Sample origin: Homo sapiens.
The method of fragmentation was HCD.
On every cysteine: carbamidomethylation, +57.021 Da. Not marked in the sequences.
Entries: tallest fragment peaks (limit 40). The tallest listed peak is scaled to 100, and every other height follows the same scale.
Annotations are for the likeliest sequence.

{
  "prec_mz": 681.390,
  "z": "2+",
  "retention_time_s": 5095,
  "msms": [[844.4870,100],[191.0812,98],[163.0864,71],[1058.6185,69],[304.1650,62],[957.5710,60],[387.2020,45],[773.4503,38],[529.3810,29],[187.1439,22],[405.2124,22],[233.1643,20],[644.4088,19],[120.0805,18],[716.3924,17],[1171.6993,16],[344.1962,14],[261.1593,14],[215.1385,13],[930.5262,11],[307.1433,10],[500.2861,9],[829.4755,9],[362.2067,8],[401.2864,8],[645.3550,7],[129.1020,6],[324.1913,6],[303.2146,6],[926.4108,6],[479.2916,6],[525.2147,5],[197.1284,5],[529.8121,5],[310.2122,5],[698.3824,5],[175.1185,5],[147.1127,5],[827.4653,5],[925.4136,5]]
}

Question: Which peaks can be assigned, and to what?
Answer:
147.1127 y1 +K
303.2146 y2 +R
529.3810 y4 +IL
644.4088 y5 +D
773.4503 y6 +E
844.4870 y7 +A
957.5710 y8 +L
479.2916 y8^2
1058.6185 y9 +T
529.8121 y9^2
1171.6993 y10 +L
191.0812 b1 +(+43.01)-F
304.1650 b2 +L
405.2124 b3 +T
129.1020 y1-H2O
827.4653 y7-NH3
387.2020 b3-H2O
500.2861 b4-H2O
163.0864 a1
187.1439 int(LT-CO)
197.1284 int(LT-H2O)
215.1385 int(LT)
120.0805 imm. F

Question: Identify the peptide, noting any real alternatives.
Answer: (+43.01)-FLTLAEDILRK
Probability correct: 0.99

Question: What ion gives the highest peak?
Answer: The peak at m/z 844.4870 belongs to y7, i.e. the last 7 residues (AEDILRK), charge 1+.

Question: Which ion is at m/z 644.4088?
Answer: The m/z 644.4088 peak is y5, meaning the last 5 residues (DILRK), charge 1+.

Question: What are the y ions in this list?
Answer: y1, y2, y4, y5, y6, y7, y8, y9 and y10.